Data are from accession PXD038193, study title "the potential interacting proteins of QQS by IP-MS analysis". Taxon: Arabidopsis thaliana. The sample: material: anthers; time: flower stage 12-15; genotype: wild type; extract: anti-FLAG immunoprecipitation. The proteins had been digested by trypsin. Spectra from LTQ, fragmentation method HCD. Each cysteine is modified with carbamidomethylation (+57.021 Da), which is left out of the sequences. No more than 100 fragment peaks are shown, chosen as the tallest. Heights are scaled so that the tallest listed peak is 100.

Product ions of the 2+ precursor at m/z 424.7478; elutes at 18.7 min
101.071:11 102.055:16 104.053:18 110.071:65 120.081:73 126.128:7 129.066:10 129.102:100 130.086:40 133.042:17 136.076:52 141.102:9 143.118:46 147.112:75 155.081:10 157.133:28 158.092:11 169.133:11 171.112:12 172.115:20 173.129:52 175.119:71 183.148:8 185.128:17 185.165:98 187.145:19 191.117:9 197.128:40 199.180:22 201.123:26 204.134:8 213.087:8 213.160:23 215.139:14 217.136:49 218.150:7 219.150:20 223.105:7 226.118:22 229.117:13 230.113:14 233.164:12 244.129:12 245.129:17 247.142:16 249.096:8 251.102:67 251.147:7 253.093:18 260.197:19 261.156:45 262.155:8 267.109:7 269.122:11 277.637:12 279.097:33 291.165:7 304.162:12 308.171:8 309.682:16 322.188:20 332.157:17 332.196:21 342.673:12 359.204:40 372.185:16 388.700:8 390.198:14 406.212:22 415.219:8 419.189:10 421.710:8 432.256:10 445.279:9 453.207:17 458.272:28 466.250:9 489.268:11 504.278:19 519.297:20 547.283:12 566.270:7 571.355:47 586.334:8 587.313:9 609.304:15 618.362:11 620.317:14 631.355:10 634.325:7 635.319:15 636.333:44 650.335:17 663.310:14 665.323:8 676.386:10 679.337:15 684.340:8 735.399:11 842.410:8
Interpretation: IVFVENK 98%
Chemical formula: C40H65N9O11; Monoisotopic mass: 847.4804 Da; Precursor error: +0.8 ppm; Share of listed intensity explained: 29%; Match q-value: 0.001; Measured neutral mass: 847.481 Da
Fragment ions: 102.055: Imm-E, 120.081: Imm-F, 129.102: y(1)-H2O, 130.086: y(1)-NH3, 147.112: y(1), 185.165: a(2), 213.160: b(2), 244.129: y(2)-NH3, 261.156: y(2), 359.204: y(6)-H2O 2+, 372.185: y(3)-H2O, 390.198: y(3), 489.268: y(4), 636.333: y(5), 735.399: y(6)